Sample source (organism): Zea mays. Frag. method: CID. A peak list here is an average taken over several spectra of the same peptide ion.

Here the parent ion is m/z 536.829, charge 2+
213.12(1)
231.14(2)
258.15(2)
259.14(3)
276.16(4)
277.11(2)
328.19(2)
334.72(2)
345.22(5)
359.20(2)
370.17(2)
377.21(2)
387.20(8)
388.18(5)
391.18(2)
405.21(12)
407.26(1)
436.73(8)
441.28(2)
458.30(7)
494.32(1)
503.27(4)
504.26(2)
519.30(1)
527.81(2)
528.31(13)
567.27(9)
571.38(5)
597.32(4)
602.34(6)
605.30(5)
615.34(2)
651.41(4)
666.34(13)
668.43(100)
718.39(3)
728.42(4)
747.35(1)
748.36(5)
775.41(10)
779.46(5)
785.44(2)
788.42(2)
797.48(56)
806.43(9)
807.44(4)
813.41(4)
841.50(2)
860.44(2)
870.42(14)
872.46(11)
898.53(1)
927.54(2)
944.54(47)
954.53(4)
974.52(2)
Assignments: b2-H2O 258.15, b2-NH3 259.14, b2 276.16, int. FE 277.11, y3-NH3 328.19, y6++ 334.72, y3 345.22, a3 377.21, b3-H2O 387.20, b3-NH3 388.18, b3 405.21, y4-NH3 441.28, y4 458.30, int. PIIGI 494.32, prec-H2O++ 527.81, prec-NH3++ 528.31, y5 571.38, b5 615.34, y6-NH3 651.41, y6 668.43, b6 728.42, y7-H2O 779.46, b7 785.44, y7 797.48, b8 898.53, y8 944.54
Proposed peptide: KFEPIIGIR
How sure: 0.99
Modifications: none; Matched intensity: 68%; Bonds covered: 8 of 8